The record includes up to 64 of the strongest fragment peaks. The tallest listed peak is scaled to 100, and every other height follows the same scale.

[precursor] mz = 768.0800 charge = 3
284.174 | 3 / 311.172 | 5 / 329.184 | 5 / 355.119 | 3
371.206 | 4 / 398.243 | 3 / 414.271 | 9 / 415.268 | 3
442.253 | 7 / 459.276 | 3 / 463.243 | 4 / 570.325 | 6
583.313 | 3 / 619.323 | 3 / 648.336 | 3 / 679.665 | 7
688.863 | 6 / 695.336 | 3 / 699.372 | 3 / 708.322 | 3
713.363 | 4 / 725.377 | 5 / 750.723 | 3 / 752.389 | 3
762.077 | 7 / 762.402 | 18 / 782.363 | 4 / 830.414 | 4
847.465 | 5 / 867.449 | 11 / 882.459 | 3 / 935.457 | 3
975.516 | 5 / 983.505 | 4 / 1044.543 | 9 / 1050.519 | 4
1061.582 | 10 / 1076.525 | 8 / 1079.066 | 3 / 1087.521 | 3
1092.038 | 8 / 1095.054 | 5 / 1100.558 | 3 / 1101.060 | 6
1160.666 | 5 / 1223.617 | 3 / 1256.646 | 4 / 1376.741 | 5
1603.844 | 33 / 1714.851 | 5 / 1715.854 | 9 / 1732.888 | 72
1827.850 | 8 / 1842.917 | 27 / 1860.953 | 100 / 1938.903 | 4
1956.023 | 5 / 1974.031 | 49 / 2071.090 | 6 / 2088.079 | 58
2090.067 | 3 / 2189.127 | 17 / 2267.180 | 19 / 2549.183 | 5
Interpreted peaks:
b3-H2O	311.172
b3	329.184
b5	570.325
y5	619.323
y12^2+	688.863
b6	699.372
p-H2O^3+	762.077
p-NH3^3+	762.402
y18^2+	1044.543
y9	1061.582
y19^2+	1095.054
y10	1160.666
b11-H2O	1223.617
y12	1376.741
y14	1603.844
y15-NH3	1715.854
y15	1732.888
y16-H2O	1842.917
y16	1860.953
y17-H2O	1956.023
y17	1974.031
y18-NH3	2071.090
y18	2088.079
y19	2189.127
Sequence: LTNLQENLSEVSQVKETLEK
Reliability: 99%
Not ruled out: none close
PTMs: none
Cleavages seen: 10 of 19
Neutral mass: 2301.218 Da
Residues whose order the peaks leave open: N7-L8, S9-E10, S12-K15, E16-K20

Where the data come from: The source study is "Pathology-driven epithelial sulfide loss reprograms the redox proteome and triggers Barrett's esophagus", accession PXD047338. The sample analysed here came from Homo sapiens. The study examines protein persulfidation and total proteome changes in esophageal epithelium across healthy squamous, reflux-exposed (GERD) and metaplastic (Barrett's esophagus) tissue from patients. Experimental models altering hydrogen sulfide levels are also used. Sample conditions: material: esophageal biopsy. The protease here was trypsin. MS instrument: timsTOF Pro 2.